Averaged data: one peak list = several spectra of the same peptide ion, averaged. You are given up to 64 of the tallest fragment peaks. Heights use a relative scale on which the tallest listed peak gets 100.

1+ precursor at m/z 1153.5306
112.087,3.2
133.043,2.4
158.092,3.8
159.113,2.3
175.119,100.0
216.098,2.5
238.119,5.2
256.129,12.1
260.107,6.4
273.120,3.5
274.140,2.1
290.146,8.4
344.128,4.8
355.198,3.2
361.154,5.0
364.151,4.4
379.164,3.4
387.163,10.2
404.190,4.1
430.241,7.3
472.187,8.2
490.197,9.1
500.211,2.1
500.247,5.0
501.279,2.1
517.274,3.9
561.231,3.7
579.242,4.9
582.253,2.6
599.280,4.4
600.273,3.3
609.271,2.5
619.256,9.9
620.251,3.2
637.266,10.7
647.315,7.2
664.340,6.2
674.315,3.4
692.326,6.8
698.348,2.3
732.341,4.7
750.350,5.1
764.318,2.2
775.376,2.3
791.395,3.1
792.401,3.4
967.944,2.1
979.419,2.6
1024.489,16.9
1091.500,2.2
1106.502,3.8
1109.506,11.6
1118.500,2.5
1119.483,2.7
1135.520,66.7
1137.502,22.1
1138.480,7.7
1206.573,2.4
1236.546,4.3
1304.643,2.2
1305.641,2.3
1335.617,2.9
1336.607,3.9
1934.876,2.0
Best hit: ETMQFLNDR 99%
Modifications: none
Elemental formula: C48H76N14O17S
Calculated monoisotopic mass: 1152.5234 Da
Fragment ions: 112.087 is immonium R-NH3, 175.119 is y(1), 260.107 is MQ internal, 290.146 is y(2), 361.154 is TMQ internal, 404.190 is y(3), 472.187 is b(4)-H2O, 490.197 is b(4), 500.247 is y(4)-NH3, 517.274 is y(4), 609.271 is a(5), 619.256 is b(5)-H2O, 620.251 is b(5)-H2O 13C, 637.266 is b(5), 647.315 is y(5)-NH3, 664.340 is y(5), 732.341 is b(6)-H2O, 750.350 is b(6), 775.376 is y(6)-NH3, 792.401 is y(6), 979.419 is b(8), 1024.489 is y(8), 1135.520 is p-H2O

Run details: Sample organism: Homo sapiens. The experiment used HCD for fragmentation.